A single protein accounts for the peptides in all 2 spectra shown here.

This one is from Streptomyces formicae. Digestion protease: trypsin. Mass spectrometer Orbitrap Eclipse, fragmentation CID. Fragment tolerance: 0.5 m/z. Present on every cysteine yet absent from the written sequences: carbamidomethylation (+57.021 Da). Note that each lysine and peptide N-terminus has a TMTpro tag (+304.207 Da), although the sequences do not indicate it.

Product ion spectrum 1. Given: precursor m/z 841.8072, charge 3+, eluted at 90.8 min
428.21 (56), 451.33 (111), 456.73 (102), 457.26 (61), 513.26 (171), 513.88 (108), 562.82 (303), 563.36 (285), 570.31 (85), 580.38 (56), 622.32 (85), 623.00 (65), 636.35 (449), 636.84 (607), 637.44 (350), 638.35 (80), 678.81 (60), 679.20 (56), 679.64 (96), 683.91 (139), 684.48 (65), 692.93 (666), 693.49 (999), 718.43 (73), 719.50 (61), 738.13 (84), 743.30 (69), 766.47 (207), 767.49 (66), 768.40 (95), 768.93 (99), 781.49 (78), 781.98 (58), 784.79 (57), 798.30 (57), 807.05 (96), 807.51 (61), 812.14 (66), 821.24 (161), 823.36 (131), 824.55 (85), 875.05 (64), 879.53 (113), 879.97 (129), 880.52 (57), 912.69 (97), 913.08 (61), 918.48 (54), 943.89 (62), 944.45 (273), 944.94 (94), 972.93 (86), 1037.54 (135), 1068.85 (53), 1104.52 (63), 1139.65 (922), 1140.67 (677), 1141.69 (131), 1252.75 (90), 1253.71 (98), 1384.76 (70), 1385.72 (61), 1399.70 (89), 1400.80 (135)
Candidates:
  STPGAHGLVFLPYLEGEK (confidence 99%)
Annotated peaks:
b6(2+) 428.21
y1 451.33
b7(2+) 456.73
b8(2+) 513.26
b9(2+) 562.82
y7(2+) 570.31
y2 580.38
b10(2+) 636.84
y3 637.44
y3 isotope 638.35
b11-H2O(2+) 683.91
b11(2+) 692.93
b5 718.43
y4 766.47
y4 isotope 767.49
b13(2+) 823.36
y5 879.53
b14(2+) 879.97
b15(2+) 944.45
b16(2+) 972.93
b17(2+) 1037.54
y7 1139.65
y7 isotope 1140.67
y8 1252.75
b10-H2O 1253.71
b11 1384.76
b11 isotope 1385.72
y9 1399.70

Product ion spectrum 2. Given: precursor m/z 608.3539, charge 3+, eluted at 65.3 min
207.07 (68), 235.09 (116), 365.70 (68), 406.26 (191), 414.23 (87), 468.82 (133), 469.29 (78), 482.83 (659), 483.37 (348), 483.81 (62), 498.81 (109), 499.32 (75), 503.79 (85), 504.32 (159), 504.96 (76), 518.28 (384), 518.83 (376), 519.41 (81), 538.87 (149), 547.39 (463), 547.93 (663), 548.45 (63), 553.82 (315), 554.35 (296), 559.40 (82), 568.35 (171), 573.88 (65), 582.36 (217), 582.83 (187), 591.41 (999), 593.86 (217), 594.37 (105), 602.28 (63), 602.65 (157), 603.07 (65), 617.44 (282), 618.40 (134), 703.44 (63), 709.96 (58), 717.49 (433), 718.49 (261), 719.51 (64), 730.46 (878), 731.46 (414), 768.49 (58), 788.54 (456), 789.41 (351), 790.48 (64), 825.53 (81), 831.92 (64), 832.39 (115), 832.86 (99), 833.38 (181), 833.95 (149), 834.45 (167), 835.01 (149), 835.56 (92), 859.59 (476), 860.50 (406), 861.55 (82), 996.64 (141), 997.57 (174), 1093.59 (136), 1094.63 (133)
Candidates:
  TPNLPHAAGTLTGLR (confidence 99%)
Annotated peaks:
b1 406.26
b6(2+) 482.83
y10(2+) 498.81
b7(2+) 518.28
y11(2+) 547.39
b8(2+) 553.82
y5 559.40
b9(2+) 582.36
prec-H2O(3+) 602.65
b3 617.44
b3 isotope 618.40
y7 717.49
y7 isotope 718.49
b4 730.46
b4 isotope 731.46
b13(2+) 768.49
y8 788.54
y9 859.59
y10 996.64
y11 1093.59

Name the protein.
Xylulose kinase (KY5_2521, A0A291Q752).

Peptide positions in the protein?
STPGAHGLVFLPYLEGEK (316-333), TPNLPHAAGTLTGLR (334-348).

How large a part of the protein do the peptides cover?
Residue count: 33 covered of 479 total (7%).